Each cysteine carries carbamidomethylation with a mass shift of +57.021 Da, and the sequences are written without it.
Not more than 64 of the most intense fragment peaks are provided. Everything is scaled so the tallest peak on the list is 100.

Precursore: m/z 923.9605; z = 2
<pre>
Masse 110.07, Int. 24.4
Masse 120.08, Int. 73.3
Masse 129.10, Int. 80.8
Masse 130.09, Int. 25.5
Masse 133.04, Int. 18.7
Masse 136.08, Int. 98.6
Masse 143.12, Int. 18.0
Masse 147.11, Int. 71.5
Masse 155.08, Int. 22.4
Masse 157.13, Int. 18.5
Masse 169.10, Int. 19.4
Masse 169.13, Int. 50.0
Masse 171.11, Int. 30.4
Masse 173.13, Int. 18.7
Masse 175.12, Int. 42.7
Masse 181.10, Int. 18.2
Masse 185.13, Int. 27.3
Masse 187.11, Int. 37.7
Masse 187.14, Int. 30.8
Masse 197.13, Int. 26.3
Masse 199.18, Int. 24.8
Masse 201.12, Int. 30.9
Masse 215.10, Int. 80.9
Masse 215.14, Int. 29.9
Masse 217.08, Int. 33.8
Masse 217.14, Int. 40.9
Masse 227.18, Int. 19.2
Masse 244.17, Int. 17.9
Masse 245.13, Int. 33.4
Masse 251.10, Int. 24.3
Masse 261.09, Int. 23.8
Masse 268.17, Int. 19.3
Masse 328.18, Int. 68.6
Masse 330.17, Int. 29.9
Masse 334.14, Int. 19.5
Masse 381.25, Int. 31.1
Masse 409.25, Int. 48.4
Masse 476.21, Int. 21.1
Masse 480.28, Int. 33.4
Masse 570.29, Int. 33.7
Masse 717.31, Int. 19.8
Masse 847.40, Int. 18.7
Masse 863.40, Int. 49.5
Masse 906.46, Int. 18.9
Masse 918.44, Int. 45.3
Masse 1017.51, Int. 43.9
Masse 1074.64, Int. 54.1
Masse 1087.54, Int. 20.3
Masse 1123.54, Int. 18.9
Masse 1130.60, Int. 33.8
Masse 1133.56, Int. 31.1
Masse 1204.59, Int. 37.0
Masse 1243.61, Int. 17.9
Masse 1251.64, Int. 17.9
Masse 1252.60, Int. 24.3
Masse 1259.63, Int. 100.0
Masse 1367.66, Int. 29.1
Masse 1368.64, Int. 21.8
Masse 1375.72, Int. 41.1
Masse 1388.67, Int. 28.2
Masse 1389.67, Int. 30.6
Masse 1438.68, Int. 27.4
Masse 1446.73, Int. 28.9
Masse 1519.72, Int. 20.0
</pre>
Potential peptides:
1. DVLMEEIVANYHANTK, probability 90%
Formula: C80H127N21O27S | Matched intensity: 39% | Stretches of unproven order: D1-V2, N10-Y11, H12-T15
Fragment annotation: 147.11 y1, 570.29 y5, 847.40 y7, 918.44 y8, 1017.51 y9, 1130.60 y10, 1259.63 y11, 1388.67 y12, 1519.72 y13, 215.10 b2, 328.18 b3, 717.31 b6, 129.10 y1-H2O, 130.09 y1-NH3, 187.11 a2, 110.07 immonium H, 136.08 immonium Y, 1389.67 y12 isotope

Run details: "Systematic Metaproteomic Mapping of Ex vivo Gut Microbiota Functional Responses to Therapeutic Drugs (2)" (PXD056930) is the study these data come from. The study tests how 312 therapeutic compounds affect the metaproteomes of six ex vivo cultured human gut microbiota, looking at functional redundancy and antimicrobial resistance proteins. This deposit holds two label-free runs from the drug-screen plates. Experimental condition: organism: human gut metagenome; material: feces (ex vivo cultured gut microbiota). Proteolysis: trypsin. Run on Orbitrap Exploris 480, fragmented with HCD.